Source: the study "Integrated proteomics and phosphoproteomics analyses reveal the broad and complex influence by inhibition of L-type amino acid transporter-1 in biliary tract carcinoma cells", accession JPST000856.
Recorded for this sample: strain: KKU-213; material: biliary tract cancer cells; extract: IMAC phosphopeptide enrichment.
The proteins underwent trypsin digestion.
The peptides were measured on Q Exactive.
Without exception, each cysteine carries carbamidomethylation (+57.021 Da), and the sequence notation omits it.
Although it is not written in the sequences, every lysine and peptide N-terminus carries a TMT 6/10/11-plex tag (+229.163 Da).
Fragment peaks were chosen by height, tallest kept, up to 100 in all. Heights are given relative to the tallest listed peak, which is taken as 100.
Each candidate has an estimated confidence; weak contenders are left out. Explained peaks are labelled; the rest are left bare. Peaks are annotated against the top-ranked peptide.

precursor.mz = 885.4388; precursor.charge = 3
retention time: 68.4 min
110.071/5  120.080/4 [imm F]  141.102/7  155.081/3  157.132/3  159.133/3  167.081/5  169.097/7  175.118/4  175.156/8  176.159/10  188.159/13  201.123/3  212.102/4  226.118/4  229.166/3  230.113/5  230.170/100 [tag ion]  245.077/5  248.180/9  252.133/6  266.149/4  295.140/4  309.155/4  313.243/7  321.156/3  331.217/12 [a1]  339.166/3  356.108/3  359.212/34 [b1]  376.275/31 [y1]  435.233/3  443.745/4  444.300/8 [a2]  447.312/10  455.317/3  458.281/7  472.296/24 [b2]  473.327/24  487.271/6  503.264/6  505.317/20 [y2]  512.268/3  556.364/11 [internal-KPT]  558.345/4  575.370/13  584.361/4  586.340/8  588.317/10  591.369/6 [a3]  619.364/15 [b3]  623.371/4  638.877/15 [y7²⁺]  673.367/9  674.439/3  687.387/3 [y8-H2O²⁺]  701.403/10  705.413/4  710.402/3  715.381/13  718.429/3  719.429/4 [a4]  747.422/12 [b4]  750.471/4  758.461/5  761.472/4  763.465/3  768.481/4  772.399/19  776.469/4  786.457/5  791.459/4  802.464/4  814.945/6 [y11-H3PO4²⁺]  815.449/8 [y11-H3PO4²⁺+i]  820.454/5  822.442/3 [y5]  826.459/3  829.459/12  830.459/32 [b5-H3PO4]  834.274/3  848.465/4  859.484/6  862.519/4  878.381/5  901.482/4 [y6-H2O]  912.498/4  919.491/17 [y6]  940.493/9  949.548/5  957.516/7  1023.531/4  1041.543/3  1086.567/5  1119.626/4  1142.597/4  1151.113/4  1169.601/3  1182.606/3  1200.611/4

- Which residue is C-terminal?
  K, that is, lysine.

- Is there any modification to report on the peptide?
  Yep: phosphorylation on T5 and phosphorylation on T8.

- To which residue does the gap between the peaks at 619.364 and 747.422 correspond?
  The step is 128.058; glutamine (Q) has residue mass 128.059 and matches it.

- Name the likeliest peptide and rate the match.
  ELFQT(ph)PGT(ph)DKPTTDEK [very strong]

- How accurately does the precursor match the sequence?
  Using the theoretical m/z of 885.4372, one obtains an error of +1.8 ppm.

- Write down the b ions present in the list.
  b1, b2, b3 and b4.

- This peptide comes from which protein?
  Proliferation marker protein Ki-67 (MKI67, P46013), residues 2321 to 2336.

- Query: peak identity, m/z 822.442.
  The peak at m/z 822.442 is the ion y5, which here means the last 5 residues (TTDEK), charge 1+.